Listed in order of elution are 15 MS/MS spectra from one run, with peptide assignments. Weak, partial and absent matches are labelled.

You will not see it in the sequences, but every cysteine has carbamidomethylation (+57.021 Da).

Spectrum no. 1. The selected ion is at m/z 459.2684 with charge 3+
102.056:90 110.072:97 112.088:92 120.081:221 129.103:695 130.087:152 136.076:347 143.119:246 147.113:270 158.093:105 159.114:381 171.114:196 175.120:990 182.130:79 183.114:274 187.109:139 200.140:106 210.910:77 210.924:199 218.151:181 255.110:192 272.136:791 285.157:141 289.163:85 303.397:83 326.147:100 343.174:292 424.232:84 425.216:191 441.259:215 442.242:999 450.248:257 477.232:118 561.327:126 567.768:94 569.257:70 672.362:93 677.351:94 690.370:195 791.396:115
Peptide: LLLFPEGTRNSK isolated at M+1 (prob. 0.45); or VAVWFQNRRAK isolated at M+1 (prob. 0.05)
Different peptides fit this precursor.
What each peak is, taking the likeliest candidate: 102.06 (immonium E); 112.09 (immonium R-NH3); 120.08 (immonium F); 129.10 (y1-H2O); 130.09 (y1-NH3); 147.11 (y1); 791.40 (y7)

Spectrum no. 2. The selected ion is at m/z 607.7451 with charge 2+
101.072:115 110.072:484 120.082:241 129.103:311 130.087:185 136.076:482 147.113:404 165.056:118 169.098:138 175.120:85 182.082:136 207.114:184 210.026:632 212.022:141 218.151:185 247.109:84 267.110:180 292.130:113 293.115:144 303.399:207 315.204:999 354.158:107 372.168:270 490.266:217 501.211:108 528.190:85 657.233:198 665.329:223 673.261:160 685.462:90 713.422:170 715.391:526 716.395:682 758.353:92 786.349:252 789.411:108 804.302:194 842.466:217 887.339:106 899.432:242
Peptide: TCHEEFTQY (prob. 0.85)
PTMs: only the fixed ones
Specificity: one end was not made by the enzyme
What each peak is: 101.07 (immonium Q); 110.07 (immonium H); 120.08 (immonium F); 136.08 (immonium Y); 182.08 (y1); 292.13 (y2-H2O); 293.12 (y2-NH3); 528.19 (b4); 657.23 (b5); 804.30 (b6); 887.34 (b7-H2O)

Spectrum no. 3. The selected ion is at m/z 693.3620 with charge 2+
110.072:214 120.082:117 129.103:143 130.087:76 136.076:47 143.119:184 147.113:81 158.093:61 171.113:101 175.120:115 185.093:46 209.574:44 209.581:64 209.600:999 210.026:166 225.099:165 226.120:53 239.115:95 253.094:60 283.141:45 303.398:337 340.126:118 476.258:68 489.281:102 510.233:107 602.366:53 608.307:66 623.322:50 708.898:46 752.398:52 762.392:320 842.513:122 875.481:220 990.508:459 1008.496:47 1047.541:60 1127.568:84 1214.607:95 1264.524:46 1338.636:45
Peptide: AVSHDICITNVR isolated at M+1 (prob. 0.99)
PTMs: only the fixed ones
From protein: Molybdenum cofactor biosynthesis protein 1 (Mocs1, Q8IQF1)
What each peak is: 110.07 (immonium H); 143.12 (a2); 158.09 (y1-NH3); 171.11 (b2); 175.12 (y1); 225.10 (internal SH); 253.09 (internal HD); 340.13 (internal SHD); 489.28 (y4); 510.23 (b5); 602.37 (y5); 623.32 (b6); 762.39 (y6); 875.48 (y7); 990.51 (y8); 1127.57 (y9); 1214.61 (y10)

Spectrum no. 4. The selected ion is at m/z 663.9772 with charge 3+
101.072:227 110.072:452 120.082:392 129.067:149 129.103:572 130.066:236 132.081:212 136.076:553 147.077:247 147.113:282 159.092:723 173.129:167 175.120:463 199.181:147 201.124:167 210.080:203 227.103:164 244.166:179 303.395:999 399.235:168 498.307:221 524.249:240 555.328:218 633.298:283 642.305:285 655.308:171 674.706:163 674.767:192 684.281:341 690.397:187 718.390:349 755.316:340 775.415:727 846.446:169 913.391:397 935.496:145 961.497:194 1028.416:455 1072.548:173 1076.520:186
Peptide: REIVGYGWN(+0.98)GTACYADR isolated at M+1 (prob. 0.90)
PTMs: deamidation on N9
From protein: Cytochrome c oxidase subunit 4 (COX4, Q9VIQ8)
What each peak is: 136.08 (immonium Y); 159.09 (immonium W); 175.12 (y1); 399.24 (b3); 498.31 (b4); 524.25 (y4); 555.33 (b5); 684.28 (y5); 690.40 (a6); 718.39 (b6); 755.32 (y6); 775.42 (b7); 913.39 (y8); 961.50 (b8); 1028.42 (y9); 1076.52 (b9)

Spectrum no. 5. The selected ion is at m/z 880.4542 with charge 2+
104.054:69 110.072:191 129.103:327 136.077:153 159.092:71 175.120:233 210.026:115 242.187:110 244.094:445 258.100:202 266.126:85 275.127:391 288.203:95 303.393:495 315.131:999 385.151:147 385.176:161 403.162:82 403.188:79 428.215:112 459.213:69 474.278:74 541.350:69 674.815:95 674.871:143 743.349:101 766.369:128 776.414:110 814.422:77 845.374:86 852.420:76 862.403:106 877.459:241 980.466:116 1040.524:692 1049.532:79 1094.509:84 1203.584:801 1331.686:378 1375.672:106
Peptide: DQALKYYTQMQTIR isolated at M+1 (prob. 0.99)
PTMs: none
What each peak is: 104.05 (immonium M); 136.08 (immonium Y); 175.12 (y1); 242.19 (internal LK); 244.09 (b2); 288.20 (y2); 315.13 (b3); 428.22 (b4); 776.41 (y6); 877.46 (y7); 1040.52 (y8); 1094.51 (b9-NH3); 1203.58 (y9); 1331.69 (y10)

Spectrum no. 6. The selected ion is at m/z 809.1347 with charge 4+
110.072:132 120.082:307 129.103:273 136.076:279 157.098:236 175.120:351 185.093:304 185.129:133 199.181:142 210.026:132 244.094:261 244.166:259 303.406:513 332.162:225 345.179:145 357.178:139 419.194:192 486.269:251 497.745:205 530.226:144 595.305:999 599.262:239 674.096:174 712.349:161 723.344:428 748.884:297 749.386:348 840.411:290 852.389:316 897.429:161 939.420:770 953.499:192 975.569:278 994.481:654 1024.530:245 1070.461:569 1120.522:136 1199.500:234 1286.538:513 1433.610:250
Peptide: LANMGAHVIDCDKVAHDVYEPGQLCYTR isolated at M+1 (prob. 0.80); or LAN(+0.98)MGAHVIDCDKVAHDVYEPGQLCYTR (prob. 0.05)
A deamidated peptide is hard to tell from a heavier isotope of the unmodified one.
What each peak is, taking the likeliest candidate: 110.07 (immonium H); 136.08 (immonium Y); 175.12 (y1); 185.13 (b2); 497.75 (y8++); 599.26 (y4); 712.35 (y5); 840.41 (y6); 897.43 (y7); 994.48 (y8)

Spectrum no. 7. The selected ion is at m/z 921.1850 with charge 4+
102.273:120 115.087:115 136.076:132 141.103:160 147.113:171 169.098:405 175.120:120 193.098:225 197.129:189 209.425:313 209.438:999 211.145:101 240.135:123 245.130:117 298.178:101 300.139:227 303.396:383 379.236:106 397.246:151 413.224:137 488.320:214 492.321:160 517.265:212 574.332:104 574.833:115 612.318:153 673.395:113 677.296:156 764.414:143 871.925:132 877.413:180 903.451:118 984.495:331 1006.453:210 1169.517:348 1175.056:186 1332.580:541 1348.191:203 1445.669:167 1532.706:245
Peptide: not identified

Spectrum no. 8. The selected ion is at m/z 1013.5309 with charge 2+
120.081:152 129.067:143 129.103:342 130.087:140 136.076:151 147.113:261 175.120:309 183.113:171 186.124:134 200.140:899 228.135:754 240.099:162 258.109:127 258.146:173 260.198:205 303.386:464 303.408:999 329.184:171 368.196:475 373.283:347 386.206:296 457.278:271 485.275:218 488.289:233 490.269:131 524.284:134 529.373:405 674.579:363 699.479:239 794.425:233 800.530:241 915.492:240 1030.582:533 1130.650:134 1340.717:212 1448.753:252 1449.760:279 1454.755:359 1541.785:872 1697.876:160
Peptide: NITGVSNN(-17.03)GGVDDTGLGVLIK (prob. 0.60); or NITGVSN(-17.03)NGGVDDTGLGVLIK (prob. 0.10)
The fragments leave the site open.
What each peak is, taking the likeliest candidate: 129.10 (y1-H2O); 130.09 (y1-NH3); 147.11 (y1); 200.14 (a2); 228.14 (b2); 258.15 (internal TGV); 260.20 (y2); 329.18 (b3); 368.20 (b4-H2O); 373.28 (y3); 386.21 (b4); 457.28 (a5); 485.28 (b5); 529.37 (y5); 699.48 (y7); 800.53 (y8); 1030.58 (y10); 1340.72 (y14); 1454.76 (y15); 1541.79 (y16); 1697.88 (y18)

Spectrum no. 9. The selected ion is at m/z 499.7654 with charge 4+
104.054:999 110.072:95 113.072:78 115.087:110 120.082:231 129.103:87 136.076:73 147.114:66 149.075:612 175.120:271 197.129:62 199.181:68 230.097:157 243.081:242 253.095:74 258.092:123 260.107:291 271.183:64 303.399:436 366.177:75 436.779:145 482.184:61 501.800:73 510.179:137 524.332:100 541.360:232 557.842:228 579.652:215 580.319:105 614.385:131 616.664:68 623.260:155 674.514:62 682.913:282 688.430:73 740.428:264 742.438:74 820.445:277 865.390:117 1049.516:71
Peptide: MQPCDHIIEIAFPLRR (prob. 0.99)
PTMs: only the fixed ones
From protein: Glutamate dehydrogenase, mitochondrial (Gdh, P54385)
Specificity: one end was not made by the enzyme
What each peak is: 104.05 (immonium M); 110.07 (immonium H); 120.08 (immonium F); 175.12 (y1); 230.10 (internal PC-CO); 243.08 (b2-NH3); 253.10 (internal DH); 258.09 (internal PC); 260.11 (b2); 271.18 (y4++); 366.18 (internal DHI); 436.78 (y7++); 510.18 (internal PCDH); 524.33 (y4-NH3); 541.36 (y4); 557.84 (y9++); 579.65 (y14+++); 614.39 (y10++); 623.26 (internal PCDHI); 682.91 (y11++); 688.43 (y5); 740.43 (y12++); 742.44 (y6-NH3); 820.45 (y13++)

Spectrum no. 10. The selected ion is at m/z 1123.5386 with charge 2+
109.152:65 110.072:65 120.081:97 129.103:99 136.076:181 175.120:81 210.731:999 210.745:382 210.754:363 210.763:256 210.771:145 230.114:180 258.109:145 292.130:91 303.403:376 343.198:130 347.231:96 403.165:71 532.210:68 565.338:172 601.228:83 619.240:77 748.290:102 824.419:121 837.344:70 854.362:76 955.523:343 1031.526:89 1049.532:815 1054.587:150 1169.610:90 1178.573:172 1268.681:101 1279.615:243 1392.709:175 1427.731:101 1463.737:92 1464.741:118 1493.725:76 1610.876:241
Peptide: QEYAGSFALTEPGAGSDAFSLK (prob. 0.90)
PTMs: none
Specificity: one end was not made by the enzyme
What each peak is: 120.08 (immonium F); 129.10 (y1-H2O); 136.08 (immonium Y); 230.11 (a2); 258.11 (b2); 292.13 (internal YAG); 347.23 (y3); 403.17 (b3-H2O); 532.21 (b5-NH3); 565.34 (y5); 619.24 (b6-NH3); 824.42 (y8); 837.34 (b8-NH3); 854.36 (b8); 1031.53 (y11-H2O); 1049.53 (y11); 1178.57 (y12); 1279.62 (y13); 1392.71 (y14); 1463.74 (y15); 1464.74 (y15 13C)

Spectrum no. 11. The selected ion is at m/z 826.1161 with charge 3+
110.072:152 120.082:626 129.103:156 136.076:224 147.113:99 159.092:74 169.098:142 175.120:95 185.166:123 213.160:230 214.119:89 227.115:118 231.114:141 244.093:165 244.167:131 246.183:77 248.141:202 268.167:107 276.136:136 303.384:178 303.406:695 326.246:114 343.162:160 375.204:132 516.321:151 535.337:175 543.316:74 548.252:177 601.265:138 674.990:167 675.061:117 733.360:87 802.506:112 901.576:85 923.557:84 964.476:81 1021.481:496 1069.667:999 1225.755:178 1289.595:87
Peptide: QFVNEVGTNNFGVPAVIKDSLVK isolated at M+1 (prob. 0.85)
PTMs: none
From protein: Large ribosomal subunit protein uL3m (mRpL3, Q9VXQ0)
What each peak is: 120.08 (immonium F); 129.10 (y1-H2O); 147.11 (y1); 169.10 (internal PA); 185.17 (internal VI-CO); 213.16 (internal VI); 214.12 (internal VN); 244.09 (internal NE); 246.18 (y2); 248.14 (a2); 268.17 (internal VPA); 276.14 (b2); 343.16 (internal VNE); 375.20 (b3); 535.34 (y10++); 543.32 (y5-H2O); 601.27 (b5-NH3); 802.51 (y7); 901.58 (y8); 1069.67 (y10); 1225.76 (y12); 1289.60 (b12-H2O)

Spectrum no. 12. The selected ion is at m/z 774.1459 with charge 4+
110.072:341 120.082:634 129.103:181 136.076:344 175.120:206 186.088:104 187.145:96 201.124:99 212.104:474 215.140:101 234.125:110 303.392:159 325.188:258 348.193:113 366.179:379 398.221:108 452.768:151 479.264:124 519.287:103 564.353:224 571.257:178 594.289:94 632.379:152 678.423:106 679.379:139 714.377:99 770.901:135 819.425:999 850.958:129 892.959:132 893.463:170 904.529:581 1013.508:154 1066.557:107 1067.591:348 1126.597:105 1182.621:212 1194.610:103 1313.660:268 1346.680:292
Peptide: LDHIDKETLENFPNIMDYPKDYILR isolated at M+1 (prob. 0.98)
PTMs: none
From protein: Large ribosomal subunit protein uL13m (mRpL13, Q9VJ38)
What each peak is: 110.07 (immonium H); 120.08 (immonium F); 136.08 (immonium Y); 175.12 (y1); 187.15 (internal TL-CO); 201.12 (a2); 212.10 (internal PN); 215.14 (internal TL); 325.19 (internal PNI); 366.18 (b3); 452.77 (y7++); 479.26 (b4); 564.35 (y4); 571.26 (internal PNIMD); 594.29 (b5); 679.38 (y5); 770.90 (y12++); 819.43 (y13++); 892.96 (y14++); 893.46 (y14++ 13C); 904.53 (y7); 1067.59 (y8); 1182.62 (y9); 1194.61 (b10); 1313.66 (y10)

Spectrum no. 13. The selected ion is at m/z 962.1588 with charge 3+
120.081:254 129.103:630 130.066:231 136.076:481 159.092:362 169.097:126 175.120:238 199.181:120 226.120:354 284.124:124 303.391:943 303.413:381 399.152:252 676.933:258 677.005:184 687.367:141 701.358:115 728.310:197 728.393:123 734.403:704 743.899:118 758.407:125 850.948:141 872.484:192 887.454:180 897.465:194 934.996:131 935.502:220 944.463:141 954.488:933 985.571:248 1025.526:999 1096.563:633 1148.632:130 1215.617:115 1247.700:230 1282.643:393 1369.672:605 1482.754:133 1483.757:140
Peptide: KVEQTTAEKEAWLSWAAGYPYIWR isolated at M+1 (prob. 0.99)
PTMs: none
From protein: GH17623p (CG3364, Q7K332)
What each peak is: 136.08 (immonium Y); 159.09 (immonium W); 175.12 (y1); 687.37 (b6); 701.36 (b12++); 734.40 (y5); 758.41 (b7); 887.45 (b8); 897.47 (y6); 954.49 (y7); 1025.53 (y8); 1096.56 (y9); 1215.62 (b11); 1282.64 (y10); 1369.67 (y11); 1482.75 (y12); 1483.76 (y12 13C)

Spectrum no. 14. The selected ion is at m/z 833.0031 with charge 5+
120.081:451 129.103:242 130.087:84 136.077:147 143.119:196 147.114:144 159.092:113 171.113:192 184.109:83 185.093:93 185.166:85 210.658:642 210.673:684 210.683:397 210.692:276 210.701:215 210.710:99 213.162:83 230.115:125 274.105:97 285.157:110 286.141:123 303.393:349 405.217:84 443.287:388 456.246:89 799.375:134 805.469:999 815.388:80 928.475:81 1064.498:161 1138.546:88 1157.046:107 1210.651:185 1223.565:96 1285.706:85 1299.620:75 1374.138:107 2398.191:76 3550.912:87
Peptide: GATPYGGVNLTDGIVFDGLWDVYNKFHMGNCAENTAKK isolated at M+1 (prob. 0.55)
What each peak is: 120.08 (immonium F); 129.10 (y1-H2O); 130.09 (y1-NH3); 136.08 (immonium Y); 147.11 (y1); 159.09 (immonium W); 230.12 (b3); 799.38 (b9-H2O); 1157.05 (y19++); 1223.57 (y11); 1299.62 (y22++)

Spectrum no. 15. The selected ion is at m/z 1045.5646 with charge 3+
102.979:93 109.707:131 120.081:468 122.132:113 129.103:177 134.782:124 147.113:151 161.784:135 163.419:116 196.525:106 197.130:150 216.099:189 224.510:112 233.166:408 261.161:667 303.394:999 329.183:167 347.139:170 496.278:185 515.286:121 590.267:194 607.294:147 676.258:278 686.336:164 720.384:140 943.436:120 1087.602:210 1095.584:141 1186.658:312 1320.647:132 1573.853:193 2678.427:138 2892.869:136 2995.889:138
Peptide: LFMTNITDILATGAVADSIVGHGVQISYVK isolated at M+1 (prob. 0.60)
What each peak is: 120.08 (immonium F); 129.10 (y1-H2O); 147.11 (y1); 233.17 (a2); 261.16 (b2); 329.18 (internal TNI); 347.14 (internal MTN); 496.28 (y4); 590.27 (b5-NH3); 607.29 (b5); 720.38 (b6); 1087.60 (y10); 1186.66 (y11)

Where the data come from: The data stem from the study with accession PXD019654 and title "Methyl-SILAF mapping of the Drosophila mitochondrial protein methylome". The sample was sourced from Drosophila melanogaster. Proteins were proteolysed with trypsin. The experiment used HCD for fragmentation.